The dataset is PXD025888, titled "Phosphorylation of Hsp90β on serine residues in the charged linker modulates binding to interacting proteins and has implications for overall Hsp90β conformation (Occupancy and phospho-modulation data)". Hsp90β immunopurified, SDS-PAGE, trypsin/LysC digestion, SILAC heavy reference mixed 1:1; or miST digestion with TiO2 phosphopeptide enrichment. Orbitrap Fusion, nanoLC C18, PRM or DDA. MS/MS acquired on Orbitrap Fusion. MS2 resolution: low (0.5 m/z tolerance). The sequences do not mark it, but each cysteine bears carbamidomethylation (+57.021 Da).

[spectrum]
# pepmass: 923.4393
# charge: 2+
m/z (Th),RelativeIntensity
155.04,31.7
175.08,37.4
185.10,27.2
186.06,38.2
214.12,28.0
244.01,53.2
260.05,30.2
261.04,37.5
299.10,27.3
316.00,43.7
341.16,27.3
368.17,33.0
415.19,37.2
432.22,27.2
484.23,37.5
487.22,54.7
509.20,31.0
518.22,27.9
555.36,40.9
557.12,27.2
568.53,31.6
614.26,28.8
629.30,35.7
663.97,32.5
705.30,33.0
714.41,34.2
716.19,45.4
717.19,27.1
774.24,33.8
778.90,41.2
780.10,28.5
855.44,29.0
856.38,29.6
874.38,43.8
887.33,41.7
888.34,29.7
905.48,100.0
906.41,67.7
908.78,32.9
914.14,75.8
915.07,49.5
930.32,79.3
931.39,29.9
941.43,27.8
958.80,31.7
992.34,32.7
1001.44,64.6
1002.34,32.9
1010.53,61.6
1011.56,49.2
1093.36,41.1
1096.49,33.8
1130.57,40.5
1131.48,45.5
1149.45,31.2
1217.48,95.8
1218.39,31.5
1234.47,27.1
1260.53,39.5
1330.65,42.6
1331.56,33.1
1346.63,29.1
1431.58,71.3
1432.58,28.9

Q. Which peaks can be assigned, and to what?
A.
mz,ion
185.10,y1+ +R[Label:13C(6)15N(4)]
415.19,y3+ +ET
557.12,y5+ +AA
614.26,y6+ +G
930.32,y10+
1001.44,y11+ +A
1130.57,y12+ +E
1217.48,y13+ +S
1330.65,y14+ +L
1431.58,y15+ +T
316.00,b3+ +ADE
629.30,b6+ +VTL
716.19,b7+ +S
855.44,y9-H2O+
856.38,y9-NH3+
914.14,parent-H2O++
717.19,b7+ isotope
931.39,y10+ isotope
1002.34,y11+ isotope
1218.39,y13+ isotope
1331.56,y14+ isotope
1432.58,y15+ isotope

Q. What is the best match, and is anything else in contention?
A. ADEVTLSEAGSTAGAAETR[Label:13C(6)15N(4)]
Match probability: 99%